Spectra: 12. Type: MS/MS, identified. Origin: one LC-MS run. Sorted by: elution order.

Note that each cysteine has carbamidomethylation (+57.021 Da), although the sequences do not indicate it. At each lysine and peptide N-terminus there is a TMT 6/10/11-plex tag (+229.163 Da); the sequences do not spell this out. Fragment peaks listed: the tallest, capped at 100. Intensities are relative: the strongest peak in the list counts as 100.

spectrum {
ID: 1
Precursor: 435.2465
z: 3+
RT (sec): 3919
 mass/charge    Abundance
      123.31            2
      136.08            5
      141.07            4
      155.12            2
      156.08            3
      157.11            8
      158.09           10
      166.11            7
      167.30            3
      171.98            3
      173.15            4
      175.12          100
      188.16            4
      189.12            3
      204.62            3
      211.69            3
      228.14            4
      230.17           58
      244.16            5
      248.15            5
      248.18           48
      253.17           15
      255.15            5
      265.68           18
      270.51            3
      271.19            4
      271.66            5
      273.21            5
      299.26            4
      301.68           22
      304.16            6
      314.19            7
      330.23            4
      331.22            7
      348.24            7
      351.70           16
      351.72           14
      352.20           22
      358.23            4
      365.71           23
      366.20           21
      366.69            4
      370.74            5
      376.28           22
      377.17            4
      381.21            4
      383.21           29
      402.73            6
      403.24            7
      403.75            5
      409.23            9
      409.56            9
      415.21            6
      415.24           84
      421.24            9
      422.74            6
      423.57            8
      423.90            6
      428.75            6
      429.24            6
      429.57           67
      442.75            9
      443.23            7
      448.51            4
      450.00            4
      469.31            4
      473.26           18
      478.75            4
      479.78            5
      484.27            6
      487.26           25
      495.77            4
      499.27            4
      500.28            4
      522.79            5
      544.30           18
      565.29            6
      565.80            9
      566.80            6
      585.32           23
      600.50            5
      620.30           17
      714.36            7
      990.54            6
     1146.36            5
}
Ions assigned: 175.12 (y1), 166.11 (y2^2+), 351.70 (y5^2+), 331.22 (b1), 244.16 (b2^2+), 301.68 (b3^2+), 366.20 (b4^2+), 422.74 (b5^2+), 487.26 (b6^2+), 157.11 (y1-18), 158.09 (y1-17), 314.19 (y2-17), 443.23 (y3-17), 585.32 (b3-17), 714.36 (b4-17), 478.75 (b6-17^2+), 429.24 (parent-18^3+), 429.57 (parent-17^3+), 230.17 (tag ion)
Peptide call: TRDELERR
ID confidence: 0.99

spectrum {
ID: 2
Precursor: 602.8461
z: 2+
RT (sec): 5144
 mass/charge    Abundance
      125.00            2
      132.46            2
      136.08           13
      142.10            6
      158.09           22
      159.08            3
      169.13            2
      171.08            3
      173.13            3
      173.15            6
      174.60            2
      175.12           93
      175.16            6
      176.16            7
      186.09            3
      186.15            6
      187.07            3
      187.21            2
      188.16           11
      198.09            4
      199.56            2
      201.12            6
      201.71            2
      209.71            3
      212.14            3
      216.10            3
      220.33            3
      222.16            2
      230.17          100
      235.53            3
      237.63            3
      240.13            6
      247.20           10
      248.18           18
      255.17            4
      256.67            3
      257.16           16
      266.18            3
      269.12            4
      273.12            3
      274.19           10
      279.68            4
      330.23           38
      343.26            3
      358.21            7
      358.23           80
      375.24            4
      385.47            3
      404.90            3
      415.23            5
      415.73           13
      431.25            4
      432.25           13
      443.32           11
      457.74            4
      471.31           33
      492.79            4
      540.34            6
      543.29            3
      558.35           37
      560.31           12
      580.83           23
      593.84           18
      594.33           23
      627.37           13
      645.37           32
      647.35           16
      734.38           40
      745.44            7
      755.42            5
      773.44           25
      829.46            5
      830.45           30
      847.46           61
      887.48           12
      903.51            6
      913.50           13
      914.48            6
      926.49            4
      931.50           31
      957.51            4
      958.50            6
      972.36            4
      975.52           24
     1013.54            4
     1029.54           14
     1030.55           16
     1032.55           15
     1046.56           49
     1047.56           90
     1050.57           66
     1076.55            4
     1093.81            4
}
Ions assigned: 175.12 (y1), 274.19 (y2), 375.24 (y3), 432.25 (y4), 560.31 (y5), 647.35 (y6), 734.38 (y7), 847.46 (y8), 358.23 (b1), 471.31 (b2), 558.35 (b3), 645.37 (b4), 773.44 (b5), 830.45 (b6), 931.50 (b7), 158.09 (y1-17), 257.16 (y2-17), 358.21 (y3-17), 415.23 (y4-17), 543.29 (y5-17), 829.46 (y8-18), 540.34 (b3-18), 627.37 (b4-18), 755.42 (b5-18), 913.50 (b7-18), 914.48 (b7-17), 1013.54 (b8-17), 330.23 (a1), 443.32 (a2), 745.44 (a5), 903.51 (a7), 593.84 (parent-18^2+), 594.33 (parent-17^2+), 159.08 (internal GT), 173.13 (internal LS-28), 186.09 (internal QG), 198.09 (internal SQ-18), 201.12 (internal LS), 216.10 (internal SQ), 273.12 (internal SQG), 230.17 (tag ion)
Peptide call: QLSSQGTVR
ID confidence: 0.99

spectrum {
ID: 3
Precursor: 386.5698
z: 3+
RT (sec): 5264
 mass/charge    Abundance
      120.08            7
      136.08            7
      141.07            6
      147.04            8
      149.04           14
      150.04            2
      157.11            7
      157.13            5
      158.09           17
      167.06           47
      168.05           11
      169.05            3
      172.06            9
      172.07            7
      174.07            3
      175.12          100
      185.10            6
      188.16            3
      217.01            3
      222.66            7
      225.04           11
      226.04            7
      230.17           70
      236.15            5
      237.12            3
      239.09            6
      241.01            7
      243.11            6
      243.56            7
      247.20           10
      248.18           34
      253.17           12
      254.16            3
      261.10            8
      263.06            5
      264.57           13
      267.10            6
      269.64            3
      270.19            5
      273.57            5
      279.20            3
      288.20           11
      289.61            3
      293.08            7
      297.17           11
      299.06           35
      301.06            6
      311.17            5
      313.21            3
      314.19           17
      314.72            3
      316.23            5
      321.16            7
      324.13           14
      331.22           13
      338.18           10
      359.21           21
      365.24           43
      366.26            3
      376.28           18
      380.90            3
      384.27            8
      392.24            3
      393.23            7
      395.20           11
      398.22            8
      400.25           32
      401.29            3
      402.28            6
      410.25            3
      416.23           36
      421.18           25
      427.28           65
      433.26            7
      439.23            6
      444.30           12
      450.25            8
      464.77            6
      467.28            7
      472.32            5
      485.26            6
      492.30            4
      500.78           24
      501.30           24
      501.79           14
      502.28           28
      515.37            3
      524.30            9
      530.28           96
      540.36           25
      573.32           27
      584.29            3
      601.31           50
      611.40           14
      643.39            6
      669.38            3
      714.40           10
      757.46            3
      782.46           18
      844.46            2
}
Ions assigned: 175.12 (y1), 288.20 (y2), 444.30 (y3), 222.66 (y3^2+), 279.20 (y4^2+), 314.72 (y5^2+), 400.25 (y7^2+), 359.21 (b1), 530.28 (b3), 601.31 (b4), 714.40 (b5), 492.30 (b7^2+), 157.11 (y1-18), 158.09 (y1-17), 270.19 (y2-18), 427.28 (y3-17), 540.36 (y4-17), 611.40 (y5-17), 782.46 (y7-17), 584.29 (b4-17), 331.22 (a1), 502.28 (a3), 573.32 (a4), 380.90 (parent-17^3+), 243.11 (internal NGA), 230.17 (tag ion)
Peptide call: ENGALRLR
ID confidence: 0.95

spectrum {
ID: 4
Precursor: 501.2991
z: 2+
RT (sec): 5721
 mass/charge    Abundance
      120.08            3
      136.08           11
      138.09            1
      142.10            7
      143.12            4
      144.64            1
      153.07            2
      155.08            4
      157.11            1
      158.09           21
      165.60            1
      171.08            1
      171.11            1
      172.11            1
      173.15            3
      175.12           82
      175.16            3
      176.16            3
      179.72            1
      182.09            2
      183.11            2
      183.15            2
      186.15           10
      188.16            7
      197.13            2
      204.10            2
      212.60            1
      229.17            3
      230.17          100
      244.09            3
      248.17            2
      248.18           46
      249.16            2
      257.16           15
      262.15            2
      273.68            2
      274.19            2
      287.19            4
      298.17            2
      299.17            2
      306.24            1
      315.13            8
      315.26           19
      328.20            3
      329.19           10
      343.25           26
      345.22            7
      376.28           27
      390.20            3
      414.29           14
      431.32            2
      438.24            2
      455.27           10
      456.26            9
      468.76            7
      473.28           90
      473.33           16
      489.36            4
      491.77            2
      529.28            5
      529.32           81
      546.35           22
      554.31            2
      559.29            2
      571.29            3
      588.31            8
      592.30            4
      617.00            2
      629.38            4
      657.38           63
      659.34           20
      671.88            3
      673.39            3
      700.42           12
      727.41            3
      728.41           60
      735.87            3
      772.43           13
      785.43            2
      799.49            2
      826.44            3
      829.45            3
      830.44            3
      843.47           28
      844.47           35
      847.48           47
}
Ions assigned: 175.12 (y1), 274.19 (y2), 345.22 (y3), 473.28 (y4), 588.31 (y5), 659.34 (y6), 343.25 (b1), 414.29 (b2), 529.32 (b3), 657.38 (b4), 728.41 (b5), 157.11 (y1-18), 158.09 (y1-17), 257.16 (y2-17), 328.20 (y3-17), 455.27 (y4-18), 456.26 (y4-17), 571.29 (y5-17), 315.26 (a1), 629.38 (a4), 700.42 (a5), 143.12 (internal AV-28), 171.11 (internal AV), 244.09 (internal DQ), 299.17 (internal QAV), 315.13 (internal ADQ), 230.17 (tag ion)
Peptide call: LADQAVR
ID confidence: 0.99

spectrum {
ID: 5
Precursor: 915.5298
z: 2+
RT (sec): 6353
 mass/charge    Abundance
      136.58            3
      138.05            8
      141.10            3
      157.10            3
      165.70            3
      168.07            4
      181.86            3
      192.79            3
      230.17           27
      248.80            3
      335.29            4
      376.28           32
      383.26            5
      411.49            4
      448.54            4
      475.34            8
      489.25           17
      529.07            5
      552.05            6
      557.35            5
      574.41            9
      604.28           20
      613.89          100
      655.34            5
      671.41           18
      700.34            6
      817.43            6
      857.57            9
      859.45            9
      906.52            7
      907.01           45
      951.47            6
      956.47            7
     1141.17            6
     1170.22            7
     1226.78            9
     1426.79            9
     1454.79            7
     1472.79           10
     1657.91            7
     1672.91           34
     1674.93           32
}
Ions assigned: 376.28 (y1), 475.34 (y2), 574.41 (y3), 857.57 (y6), 1226.78 (y9), 613.89 (y9^2+), 671.41 (y10^2+), 489.25 (b3), 604.28 (b4), 859.45 (b6), 1454.79 (b12), 956.47 (b7-17), 1426.79 (a12), 906.52 (parent-18^2+), 907.01 (parent-17^2+), 230.17 (tag ion)
Peptide call: SGDDVRNPSVVVK
ID confidence: 0.99

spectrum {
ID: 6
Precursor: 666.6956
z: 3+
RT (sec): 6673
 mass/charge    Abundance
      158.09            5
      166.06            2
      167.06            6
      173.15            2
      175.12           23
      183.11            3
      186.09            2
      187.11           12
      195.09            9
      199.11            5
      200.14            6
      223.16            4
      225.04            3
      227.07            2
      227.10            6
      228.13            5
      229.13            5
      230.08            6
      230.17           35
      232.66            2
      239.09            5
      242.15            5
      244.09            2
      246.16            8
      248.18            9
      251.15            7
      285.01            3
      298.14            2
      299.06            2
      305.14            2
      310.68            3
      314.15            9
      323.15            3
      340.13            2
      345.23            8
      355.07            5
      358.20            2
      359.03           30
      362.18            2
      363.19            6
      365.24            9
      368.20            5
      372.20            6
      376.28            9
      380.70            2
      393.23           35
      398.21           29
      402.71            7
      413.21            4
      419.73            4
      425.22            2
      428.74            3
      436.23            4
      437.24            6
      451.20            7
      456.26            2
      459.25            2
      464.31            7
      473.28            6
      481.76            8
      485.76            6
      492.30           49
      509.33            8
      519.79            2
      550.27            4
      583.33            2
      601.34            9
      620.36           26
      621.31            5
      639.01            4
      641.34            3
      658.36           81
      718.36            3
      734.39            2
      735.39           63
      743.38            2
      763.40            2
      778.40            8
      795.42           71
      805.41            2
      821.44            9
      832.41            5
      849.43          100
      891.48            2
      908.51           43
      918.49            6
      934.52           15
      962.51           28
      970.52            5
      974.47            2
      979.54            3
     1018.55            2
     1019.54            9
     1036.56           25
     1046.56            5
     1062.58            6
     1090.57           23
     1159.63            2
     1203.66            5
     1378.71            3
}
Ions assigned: 175.12 (y1), 246.16 (y2), 345.23 (y3), 473.28 (y4), 601.34 (y5), 658.36 (y6), 795.42 (y7), 398.21 (y7^2+), 908.51 (y8), 1036.56 (y9), 1378.71 (y12), 393.23 (b1), 492.30 (b2), 620.36 (b3), 735.39 (b4), 849.43 (b5), 962.51 (b6), 1090.57 (b7), 1203.66 (b8), 763.40 (b11^2+), 158.09 (y1-17), 229.13 (y2-17), 456.26 (y4-17), 641.34 (y6-17), 778.40 (y7-17), 891.48 (y8-17), 1019.54 (y9-17), 718.36 (b4-17), 832.41 (b5-17), 365.24 (a1), 464.31 (a2), 821.44 (a5), 934.52 (a6), 1062.58 (a7), 186.09 (internal GQ), 195.09 (internal HG), 200.14 (internal VQ-28), 223.16 (internal LH-28), 228.13 (internal VQ), 230.08 (internal DN), 242.15 (internal IQ), 244.09 (internal QD), 251.15 (internal LH), 314.15 (internal GQQ), 323.15 (internal HGQ), 413.21 (internal GQQV), 436.23 (internal QLHG), 451.20 (internal HGQQ), 230.17 (tag ion)
Peptide call: YVQDNIQLHGQQVAR
ID confidence: 0.99

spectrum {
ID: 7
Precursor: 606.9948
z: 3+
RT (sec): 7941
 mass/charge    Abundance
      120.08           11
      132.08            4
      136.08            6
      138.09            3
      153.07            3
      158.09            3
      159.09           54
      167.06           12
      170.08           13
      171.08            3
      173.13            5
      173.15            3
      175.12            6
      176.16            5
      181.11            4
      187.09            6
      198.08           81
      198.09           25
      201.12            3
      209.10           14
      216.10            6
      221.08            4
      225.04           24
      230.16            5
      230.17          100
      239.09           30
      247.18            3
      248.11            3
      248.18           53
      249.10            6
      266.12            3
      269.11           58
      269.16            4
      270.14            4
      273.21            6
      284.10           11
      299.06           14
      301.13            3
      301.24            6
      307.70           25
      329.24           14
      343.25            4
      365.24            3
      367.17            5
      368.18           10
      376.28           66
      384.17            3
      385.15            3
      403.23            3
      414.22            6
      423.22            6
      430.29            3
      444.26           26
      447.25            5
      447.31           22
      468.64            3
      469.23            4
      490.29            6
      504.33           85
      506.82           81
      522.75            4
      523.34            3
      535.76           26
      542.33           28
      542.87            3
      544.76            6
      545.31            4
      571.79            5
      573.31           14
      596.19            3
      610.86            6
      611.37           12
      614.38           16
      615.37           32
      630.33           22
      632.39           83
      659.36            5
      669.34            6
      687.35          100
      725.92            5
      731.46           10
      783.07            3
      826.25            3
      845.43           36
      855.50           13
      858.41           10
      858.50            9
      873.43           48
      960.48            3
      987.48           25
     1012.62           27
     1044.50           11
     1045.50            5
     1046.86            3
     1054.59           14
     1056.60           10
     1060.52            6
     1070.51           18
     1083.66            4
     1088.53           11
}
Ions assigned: 376.28 (y1), 447.31 (y2), 504.33 (y3), 632.39 (y4), 731.46 (y5), 329.24 (b1), 444.26 (b2), 573.31 (b3), 630.33 (b4), 687.35 (b5), 873.43 (b6), 987.48 (b7), 1088.53 (b8), 430.29 (y2-17), 614.38 (y4-18), 615.37 (y4-17), 669.34 (b5-18), 1070.51 (b8-18), 301.24 (a1), 545.31 (a3), 659.36 (a5), 845.43 (a6), 1060.52 (a8), 301.13 (internal GGW), 159.09 (imm(W)), 230.17 (tag ion)
Peptide call: VDEGGWNTVQGAK
ID confidence: 0.99

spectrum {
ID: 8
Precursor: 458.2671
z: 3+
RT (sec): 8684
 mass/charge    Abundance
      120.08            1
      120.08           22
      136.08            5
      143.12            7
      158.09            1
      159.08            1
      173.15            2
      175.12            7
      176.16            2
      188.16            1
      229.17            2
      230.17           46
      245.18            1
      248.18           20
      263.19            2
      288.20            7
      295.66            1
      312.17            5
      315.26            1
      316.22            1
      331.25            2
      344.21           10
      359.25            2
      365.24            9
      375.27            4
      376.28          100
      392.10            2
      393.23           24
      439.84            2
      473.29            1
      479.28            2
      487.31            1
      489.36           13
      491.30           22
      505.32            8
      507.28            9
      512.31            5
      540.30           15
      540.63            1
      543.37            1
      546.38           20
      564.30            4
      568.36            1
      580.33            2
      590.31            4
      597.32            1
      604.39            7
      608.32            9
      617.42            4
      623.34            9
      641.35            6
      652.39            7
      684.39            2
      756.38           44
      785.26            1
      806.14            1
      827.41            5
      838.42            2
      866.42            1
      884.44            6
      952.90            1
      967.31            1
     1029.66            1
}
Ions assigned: 376.28 (y1), 489.36 (y2), 245.18 (y2^2+), 546.38 (y3), 617.42 (y4), 393.23 (b1), 540.30 (b2), 641.35 (b3), 756.38 (b4), 827.41 (b5), 884.44 (b6), 359.25 (y1-17), 623.34 (b3-18), 866.42 (b6-18), 365.24 (a1), 512.31 (a2), 120.08 (imm(F)), 136.08 (imm(Y)), 230.17 (tag ion)
Peptide call: YFTDAGLK
ID confidence: 0.99

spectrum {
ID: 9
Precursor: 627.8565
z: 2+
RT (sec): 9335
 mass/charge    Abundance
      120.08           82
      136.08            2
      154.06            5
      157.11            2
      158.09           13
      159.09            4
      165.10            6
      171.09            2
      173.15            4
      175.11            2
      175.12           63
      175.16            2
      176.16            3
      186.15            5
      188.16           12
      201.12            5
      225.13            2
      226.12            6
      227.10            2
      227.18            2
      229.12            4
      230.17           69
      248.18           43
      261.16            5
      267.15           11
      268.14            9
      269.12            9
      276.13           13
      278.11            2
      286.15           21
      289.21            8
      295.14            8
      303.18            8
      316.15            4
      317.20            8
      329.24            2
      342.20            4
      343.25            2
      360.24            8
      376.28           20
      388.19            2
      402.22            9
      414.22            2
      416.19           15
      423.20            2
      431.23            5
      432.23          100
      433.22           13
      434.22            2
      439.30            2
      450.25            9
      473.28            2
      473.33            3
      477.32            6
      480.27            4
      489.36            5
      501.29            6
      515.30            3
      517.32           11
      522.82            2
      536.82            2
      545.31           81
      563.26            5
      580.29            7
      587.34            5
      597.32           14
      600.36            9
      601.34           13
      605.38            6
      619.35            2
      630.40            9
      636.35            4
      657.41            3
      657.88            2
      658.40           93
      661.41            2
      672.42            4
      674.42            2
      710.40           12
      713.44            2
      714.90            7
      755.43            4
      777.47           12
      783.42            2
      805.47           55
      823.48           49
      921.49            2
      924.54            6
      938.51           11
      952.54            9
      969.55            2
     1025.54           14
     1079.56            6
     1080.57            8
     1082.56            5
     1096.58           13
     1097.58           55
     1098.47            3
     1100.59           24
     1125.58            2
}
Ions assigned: 175.12 (y1), 303.18 (y2), 450.25 (y3), 597.32 (y4), 710.40 (y5), 823.48 (y6), 938.51 (y7), 317.20 (b1), 432.23 (b2), 545.31 (b3), 658.40 (b4), 805.47 (b5), 952.54 (b6), 157.11 (y1-18), 158.09 (y1-17), 286.15 (y2-17), 433.22 (y3-17), 580.29 (y4-17), 921.49 (y7-17), 414.22 (b2-18), 289.21 (a1), 517.32 (a3), 630.40 (a4), 777.47 (a5), 924.54 (a6), 619.35 (parent-17^2+), 201.12 (internal DI-28), 227.18 (internal II), 229.12 (internal DI), 261.16 (internal IF), 267.15 (internal FF-28), 276.13 (internal FQ), 295.14 (internal FF), 342.20 (internal DII), 423.20 (internal FFQ), 120.08 (imm(F)), 230.17 (tag ion)
Peptide call: SDIIFFQR
ID confidence: 0.99

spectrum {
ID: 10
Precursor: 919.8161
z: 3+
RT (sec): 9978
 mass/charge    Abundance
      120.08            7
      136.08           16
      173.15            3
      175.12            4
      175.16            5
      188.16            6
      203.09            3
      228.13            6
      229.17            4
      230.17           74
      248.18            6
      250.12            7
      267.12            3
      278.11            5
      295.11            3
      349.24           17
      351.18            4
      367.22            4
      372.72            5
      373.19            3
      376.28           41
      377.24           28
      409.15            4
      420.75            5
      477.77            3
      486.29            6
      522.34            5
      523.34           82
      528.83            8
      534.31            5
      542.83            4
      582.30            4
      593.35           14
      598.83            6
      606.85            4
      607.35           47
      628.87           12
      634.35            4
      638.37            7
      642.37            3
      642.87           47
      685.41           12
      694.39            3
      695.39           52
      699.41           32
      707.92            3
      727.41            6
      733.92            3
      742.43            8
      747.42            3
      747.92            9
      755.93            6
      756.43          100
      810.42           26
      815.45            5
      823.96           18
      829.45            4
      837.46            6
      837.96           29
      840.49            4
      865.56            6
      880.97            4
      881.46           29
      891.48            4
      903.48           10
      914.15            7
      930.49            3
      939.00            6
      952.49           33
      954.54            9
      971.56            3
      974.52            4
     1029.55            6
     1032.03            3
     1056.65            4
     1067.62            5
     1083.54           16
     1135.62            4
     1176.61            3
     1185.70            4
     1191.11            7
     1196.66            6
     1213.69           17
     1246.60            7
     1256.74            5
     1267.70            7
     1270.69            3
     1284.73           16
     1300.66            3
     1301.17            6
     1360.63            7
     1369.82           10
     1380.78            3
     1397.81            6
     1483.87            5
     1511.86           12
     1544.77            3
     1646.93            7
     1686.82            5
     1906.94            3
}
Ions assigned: 376.28 (y1), 523.34 (y2), 638.37 (y3), 695.39 (y4), 810.42 (y5), 881.46 (y6), 952.49 (y7), 1083.54 (y8), 1246.60 (y9), 1360.63 (y10), 1544.77 (y12), 1191.11 (y19^2+), 377.24 (b1), 372.72 (b4^2+), 971.56 (b6), 486.29 (b6^2+), 542.83 (b7^2+), 1213.69 (b8), 607.35 (b8^2+), 1284.73 (b9), 642.87 (b9^2+), 1397.81 (b10), 699.41 (b10^2+), 1511.86 (b11), 756.43 (b11^2+), 837.96 (b12^2+), 903.48 (b13^2+), 939.00 (b14^2+), 974.52 (b15^2+), 1032.03 (b16^2+), 727.41 (b4-17), 840.49 (b5-17), 420.75 (b5-17^2+), 954.54 (b6-17), 477.77 (b6-17^2+), 1067.62 (b7-17), 534.31 (b7-17^2+), 1196.66 (b8-17), 598.83 (b8-17^2+), 1267.70 (b9-17), 634.35 (b9-17^2+), 1380.78 (b10-17), 747.42 (b11-18^2+), 747.92 (b11-17^2+), 829.45 (b12-17^2+), 930.49 (b14-17^2+), 349.24 (a1), 1185.70 (a8), 1256.74 (a9), 1369.82 (a10), 1483.87 (a11), 914.15 (parent-17^3+), 203.09 (internal MA), 228.13 (internal LN), 250.12 (internal NY-28), 267.12 (internal YM-28), 278.11 (internal NY), 295.11 (internal YM), 409.15 (internal NYM), 120.08 (imm(F)), 136.08 (imm(Y)), 230.17 (tag ion)
Peptide call: FPNRLNLEAINYMAADGDFK
ID confidence: 0.99

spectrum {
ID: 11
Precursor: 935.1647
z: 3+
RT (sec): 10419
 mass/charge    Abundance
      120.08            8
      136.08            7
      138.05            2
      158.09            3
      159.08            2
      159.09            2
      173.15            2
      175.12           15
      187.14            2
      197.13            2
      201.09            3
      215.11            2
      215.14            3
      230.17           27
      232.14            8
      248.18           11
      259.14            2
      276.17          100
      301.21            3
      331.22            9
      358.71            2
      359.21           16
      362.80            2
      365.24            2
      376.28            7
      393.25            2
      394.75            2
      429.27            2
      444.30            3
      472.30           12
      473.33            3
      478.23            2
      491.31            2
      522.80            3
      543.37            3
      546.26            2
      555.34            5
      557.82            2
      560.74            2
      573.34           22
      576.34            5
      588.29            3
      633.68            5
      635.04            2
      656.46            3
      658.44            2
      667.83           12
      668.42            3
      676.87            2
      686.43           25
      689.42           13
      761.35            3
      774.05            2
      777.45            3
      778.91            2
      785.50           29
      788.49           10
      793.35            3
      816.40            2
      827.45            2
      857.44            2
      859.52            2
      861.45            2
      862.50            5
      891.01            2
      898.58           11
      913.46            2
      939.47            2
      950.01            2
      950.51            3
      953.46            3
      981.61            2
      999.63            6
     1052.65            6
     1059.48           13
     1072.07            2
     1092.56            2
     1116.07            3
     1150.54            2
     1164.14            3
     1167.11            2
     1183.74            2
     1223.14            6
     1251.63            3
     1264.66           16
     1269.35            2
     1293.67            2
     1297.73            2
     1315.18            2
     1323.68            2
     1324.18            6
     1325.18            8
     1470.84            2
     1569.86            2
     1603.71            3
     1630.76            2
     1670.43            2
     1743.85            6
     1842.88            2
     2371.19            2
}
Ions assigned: 175.12 (y1), 276.17 (y2), 478.23 (y4), 793.35 (y6), 667.83 (y11^2+), 953.46 (y17^2+), 1116.07 (y20^2+), 1223.14 (y22^2+), 359.21 (b1), 472.30 (b2), 573.34 (b3), 686.43 (b4), 785.50 (b5), 898.58 (b6), 999.63 (b7), 1183.74 (b9), 1264.66 (b21^2+), 1315.18 (b22^2+), 158.09 (y1-17), 259.14 (y2-17), 1603.71 (y14-17), 555.34 (b3-18), 668.42 (b4-18), 981.61 (b7-18), 1052.65 (b8-18), 331.22 (a1), 444.30 (a2), 658.44 (a4), 187.14 (internal LT-28), 197.13 (internal LT-18), 215.14 (internal LT), 159.09 (imm(W)), 230.17 (tag ion)
Peptide call: ELTLVLTAIGNDTANRVWESDTR
ID confidence: 0.99

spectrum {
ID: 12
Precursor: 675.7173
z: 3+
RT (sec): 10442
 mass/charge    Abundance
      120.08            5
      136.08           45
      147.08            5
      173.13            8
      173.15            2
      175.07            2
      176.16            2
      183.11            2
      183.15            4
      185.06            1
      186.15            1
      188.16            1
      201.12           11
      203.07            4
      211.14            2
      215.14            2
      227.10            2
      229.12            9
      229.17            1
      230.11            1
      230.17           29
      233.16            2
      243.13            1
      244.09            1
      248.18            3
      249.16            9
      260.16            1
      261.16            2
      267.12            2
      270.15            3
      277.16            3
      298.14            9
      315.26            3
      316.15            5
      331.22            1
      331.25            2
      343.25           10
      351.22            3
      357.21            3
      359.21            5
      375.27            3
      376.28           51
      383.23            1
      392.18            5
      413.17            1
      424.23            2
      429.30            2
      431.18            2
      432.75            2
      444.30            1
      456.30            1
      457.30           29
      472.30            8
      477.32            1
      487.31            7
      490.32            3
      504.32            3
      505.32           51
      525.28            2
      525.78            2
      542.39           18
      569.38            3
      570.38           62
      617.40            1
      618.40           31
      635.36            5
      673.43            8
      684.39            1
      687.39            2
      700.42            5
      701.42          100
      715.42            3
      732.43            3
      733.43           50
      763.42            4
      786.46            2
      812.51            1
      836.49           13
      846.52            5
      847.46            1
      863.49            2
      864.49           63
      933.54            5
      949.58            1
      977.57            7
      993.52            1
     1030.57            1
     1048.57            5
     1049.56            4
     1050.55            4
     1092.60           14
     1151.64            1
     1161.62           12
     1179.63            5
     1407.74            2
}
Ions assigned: 376.28 (y1), 505.32 (y2), 618.40 (y3), 733.43 (y4), 846.52 (y5), 933.54 (y6), 1048.57 (y7), 343.25 (b1), 457.30 (b2), 570.38 (b3), 701.42 (b4), 864.49 (b5), 977.57 (b6), 1092.60 (b7), 1179.63 (b8), 1407.74 (b10), 487.31 (y2-18), 715.42 (y4-18), 1030.57 (y7-18), 684.39 (b4-17), 847.46 (b5-17), 1161.62 (b8-18), 315.26 (a1), 429.30 (a2), 542.39 (a3), 673.43 (a4), 836.49 (a5), 949.58 (a6), 1151.64 (a8), 173.13 (internal SI-28), 175.07 (internal DS-28), 183.11 (internal SI-18), 185.06 (internal DS-18), 201.12 (internal SI), 203.07 (internal DS), 215.14 (internal LE-28), 229.12 (internal ID), 243.13 (internal LE), 249.16 (internal YI-28), 277.16 (internal YI), 298.14 (internal IDS-18), 316.15 (internal IDS), 392.18 (internal YID), 431.18 (internal DSID), 136.08 (imm(Y)), 230.17 (tag ion)
Peptide call: LNLMYIDSIDLEK
ID confidence: 0.99

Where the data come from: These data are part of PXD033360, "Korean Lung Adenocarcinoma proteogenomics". organism=Homo sapiens. Sample conditions: material: lung tissue; clinical group: never-smoker lung adenocarcinoma without EGFR or ALK alteration; extract: tryptic peptides, high-pH reversed-phase fraction, global proteome; fraction: 11. Proteins were digested with trypsin. Fragment spectra were generated by HCD and measured on Q Exactive.